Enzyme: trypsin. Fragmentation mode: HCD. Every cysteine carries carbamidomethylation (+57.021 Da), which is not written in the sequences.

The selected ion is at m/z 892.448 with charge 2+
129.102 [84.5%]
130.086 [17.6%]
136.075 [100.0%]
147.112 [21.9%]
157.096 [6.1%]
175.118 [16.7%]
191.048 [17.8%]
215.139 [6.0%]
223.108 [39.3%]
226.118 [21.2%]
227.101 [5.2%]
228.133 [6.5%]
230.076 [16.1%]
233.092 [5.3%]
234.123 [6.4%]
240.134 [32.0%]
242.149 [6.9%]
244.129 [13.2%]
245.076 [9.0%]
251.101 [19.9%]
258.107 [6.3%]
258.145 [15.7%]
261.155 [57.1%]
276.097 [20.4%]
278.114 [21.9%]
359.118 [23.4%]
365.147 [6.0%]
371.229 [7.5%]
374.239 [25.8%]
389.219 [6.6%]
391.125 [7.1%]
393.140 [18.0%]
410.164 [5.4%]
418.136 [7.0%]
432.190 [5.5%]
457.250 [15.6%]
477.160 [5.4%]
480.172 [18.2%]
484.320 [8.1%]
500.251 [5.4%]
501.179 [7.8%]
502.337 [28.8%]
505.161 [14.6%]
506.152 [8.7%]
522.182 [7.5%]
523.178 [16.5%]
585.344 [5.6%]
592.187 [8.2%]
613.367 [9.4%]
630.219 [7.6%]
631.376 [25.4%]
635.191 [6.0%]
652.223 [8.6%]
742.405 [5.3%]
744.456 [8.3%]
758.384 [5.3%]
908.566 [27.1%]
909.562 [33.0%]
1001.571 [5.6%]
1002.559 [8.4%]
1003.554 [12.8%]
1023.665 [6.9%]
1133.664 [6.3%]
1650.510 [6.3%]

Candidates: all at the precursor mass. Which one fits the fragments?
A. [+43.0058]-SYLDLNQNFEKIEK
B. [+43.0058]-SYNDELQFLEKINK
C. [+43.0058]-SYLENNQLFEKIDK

Which one? B, [+43.0058]-SYNDELQFLEKINK. Series b and y, matched ions: 1 for A, 8 for B and 1 for C.

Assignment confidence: 99%
Peak identities: 129.10 = y1-H2O, 130.09 = y1-NH3, 136.08 = imm Y, 147.11 = y1, 244.13 = y2-NH3, 261.16 = y2, 276.10 = b2-H2O, 359.12 = int. NDE, 371.23 = int. LEK, 374.24 = y3, 389.22 = int. LQF, 391.13 = b3-NH3, 393.14 = int. YND, 484.32 = y4-H2O, 502.34 = y4, 505.16 = b4-H2O, 506.15 = b4-NH3, 522.18 = int. YNDE, 523.18 = b4, 613.37 = y5-H2O, 631.38 = y5, 635.19 = b5-NH3, 652.22 = b5, 744.46 = y6, 1001.57 = y8-H2O, 1002.56 = y8-NH3